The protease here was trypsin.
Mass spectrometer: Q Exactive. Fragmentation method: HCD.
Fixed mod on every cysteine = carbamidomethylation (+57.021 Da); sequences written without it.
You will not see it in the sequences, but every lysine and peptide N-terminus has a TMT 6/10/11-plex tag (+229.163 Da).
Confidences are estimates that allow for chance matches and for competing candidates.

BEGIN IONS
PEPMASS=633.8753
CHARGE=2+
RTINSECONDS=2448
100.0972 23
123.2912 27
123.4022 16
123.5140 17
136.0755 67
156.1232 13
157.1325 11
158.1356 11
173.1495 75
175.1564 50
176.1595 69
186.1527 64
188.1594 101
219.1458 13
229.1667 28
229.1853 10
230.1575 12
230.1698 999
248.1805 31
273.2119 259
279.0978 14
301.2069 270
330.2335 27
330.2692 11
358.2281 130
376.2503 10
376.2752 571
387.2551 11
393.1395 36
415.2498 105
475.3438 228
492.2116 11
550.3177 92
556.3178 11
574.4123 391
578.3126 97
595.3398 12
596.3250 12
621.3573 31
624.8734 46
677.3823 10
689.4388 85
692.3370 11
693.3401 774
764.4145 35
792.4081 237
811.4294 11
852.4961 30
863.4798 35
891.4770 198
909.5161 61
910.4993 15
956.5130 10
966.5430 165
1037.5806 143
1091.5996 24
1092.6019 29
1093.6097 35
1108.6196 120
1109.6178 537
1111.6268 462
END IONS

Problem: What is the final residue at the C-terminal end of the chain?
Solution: Lysine, i.e. K.

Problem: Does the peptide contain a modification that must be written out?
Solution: No.

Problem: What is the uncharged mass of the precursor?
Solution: 1265.736 Da, from (m/z − 1.00728) × 2.

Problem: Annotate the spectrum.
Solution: 376.2752 (y1 +K); 475.3438 (y2 +V); 574.4123 (y3 +V); 689.4388 (y4 +D); 852.4961 (y5 +Y); 909.5161 (y6 +G); 966.5430 (y7 +G); 301.2069 (b1 +A); 358.2281 (b2 +G); 415.2498 (b3 +G); 578.3126 (b4 +Y); 693.3401 (b5 +D); 792.4081 (b6 +V); 891.4770 (b7 +V); 273.2119 (a1); 330.2335 (a2); 387.2551 (a3); 550.3177 (a4); 764.4145 (a6); 863.4798 (a7); 624.8734 (prec-H2O++); 279.0978 (YD internal); 393.1395 (GGYD internal); 136.0755 (imm. Y); 230.1698 (intact tag)

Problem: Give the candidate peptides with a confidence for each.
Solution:
* AGGYDVVK, confident

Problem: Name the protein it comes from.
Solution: Si:ch211-103n10.5 (A0A669DER9), residues 60 to 67.

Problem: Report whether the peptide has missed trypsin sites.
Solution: No missed cleavages.

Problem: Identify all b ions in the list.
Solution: b1, b2, b3, b4, b5, b6 and b7.